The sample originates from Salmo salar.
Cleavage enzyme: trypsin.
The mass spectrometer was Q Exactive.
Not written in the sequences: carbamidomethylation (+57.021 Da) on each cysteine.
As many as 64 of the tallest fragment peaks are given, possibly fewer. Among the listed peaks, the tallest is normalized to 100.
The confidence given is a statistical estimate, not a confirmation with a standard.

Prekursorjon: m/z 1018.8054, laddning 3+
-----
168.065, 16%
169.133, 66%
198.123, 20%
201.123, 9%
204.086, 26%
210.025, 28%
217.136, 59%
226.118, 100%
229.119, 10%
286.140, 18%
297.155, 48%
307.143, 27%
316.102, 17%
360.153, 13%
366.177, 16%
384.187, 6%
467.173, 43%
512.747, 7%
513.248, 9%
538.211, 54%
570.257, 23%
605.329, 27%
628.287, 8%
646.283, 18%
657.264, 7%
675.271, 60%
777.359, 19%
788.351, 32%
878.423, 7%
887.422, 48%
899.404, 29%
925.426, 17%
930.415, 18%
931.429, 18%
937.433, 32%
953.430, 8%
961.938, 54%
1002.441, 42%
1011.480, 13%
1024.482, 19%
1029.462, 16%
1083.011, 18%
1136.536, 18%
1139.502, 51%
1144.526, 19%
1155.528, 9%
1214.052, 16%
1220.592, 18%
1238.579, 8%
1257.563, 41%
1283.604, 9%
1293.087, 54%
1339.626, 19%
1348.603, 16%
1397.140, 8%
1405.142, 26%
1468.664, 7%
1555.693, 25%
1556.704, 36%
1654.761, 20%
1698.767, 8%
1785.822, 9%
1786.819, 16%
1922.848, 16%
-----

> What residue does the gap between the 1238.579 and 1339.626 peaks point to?
Peak-to-peak difference 101.047; matches threonine (T), residue mass 101.048.

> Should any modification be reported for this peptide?
Yes, it is modified: deamidation on Q9.

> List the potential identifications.
1. IMPQASFDQ(+0.98)LHMVSETVHDVLHACCK | probable, 95%

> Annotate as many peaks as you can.
198.123 [int. PQ-28]; 201.123 [int. TV]; 217.136 [a2]; 226.118 [int. PQ]; 297.155 [int. PQA]; 307.143 [y2]; 384.187 [int. PQAS]; 467.173 [y3]; 538.211 [y4]; 570.257 [y9^2]; 646.283 [int. PQASFD]; 675.271 [y5]; 788.351 [y6]; 887.422 [y7]; 937.433 [y24^3]; 953.430 [y16-17^2]; 961.938 [y16^2]; 1002.441 [y8]; 1083.011 [y18^2]; 1139.502 [y9]; 1214.052 [y20^2]; 1238.579 [y10]; 1257.563 [y21^2]; 1293.087 [y22^2]; 1339.626 [y11]; 1348.603 [y23-17^2]; 1397.140 [y24-17^2]; 1468.664 [y12]; 1555.693 [y13]; 1556.704 [y13+i]; 1654.761 [y14]; 1698.767 [b15-17]; 1785.822 [y15]; 1786.819 [y15+i]; 1922.848 [y16]